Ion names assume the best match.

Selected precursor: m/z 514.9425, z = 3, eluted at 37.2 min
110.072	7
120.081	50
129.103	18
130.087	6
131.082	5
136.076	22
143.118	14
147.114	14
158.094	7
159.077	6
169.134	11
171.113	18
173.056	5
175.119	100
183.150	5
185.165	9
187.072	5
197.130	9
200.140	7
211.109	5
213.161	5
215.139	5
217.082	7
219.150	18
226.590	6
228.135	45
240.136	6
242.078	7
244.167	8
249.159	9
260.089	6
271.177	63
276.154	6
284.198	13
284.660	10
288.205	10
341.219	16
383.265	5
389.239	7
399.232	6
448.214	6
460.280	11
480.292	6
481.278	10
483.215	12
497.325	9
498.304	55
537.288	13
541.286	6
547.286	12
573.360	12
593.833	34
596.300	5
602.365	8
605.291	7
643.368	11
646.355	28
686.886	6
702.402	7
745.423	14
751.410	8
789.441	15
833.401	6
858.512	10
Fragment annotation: 147.11 y1 | 276.15 y2 | 389.24 y3 | 460.28 y4 | 573.36 y5 | 702.40 y6 | 789.44 y7 | 240.14 b2 | 483.22 b4 | 596.30 b5 | 129.10 y1-H2O | 130.09 y1-NH3
Shortlist:
1) (pyro)-QKNEISASELALEK (0.90)
Modified residues: cyclisation to pyroglutamate on the N-terminus; Calculated mass: 1541.7937 Da; Intensity explained: 13%; Bond coverage: 10 of 13; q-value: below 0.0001; Source protein: MAR-binding filament-like protein 1 (MFP1, Q9LW85); Residues: 501-514; Order taken from the database: Q1-K2, N3-E4, S6-A7

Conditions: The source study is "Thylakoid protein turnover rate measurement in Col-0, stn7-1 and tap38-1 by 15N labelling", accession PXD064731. Biological source: Arabidopsis thaliana. Enzymatic digestion was performed using trypsin. Acquisition details: instrument Orbitrap Exploris 240, fragmentation HCD.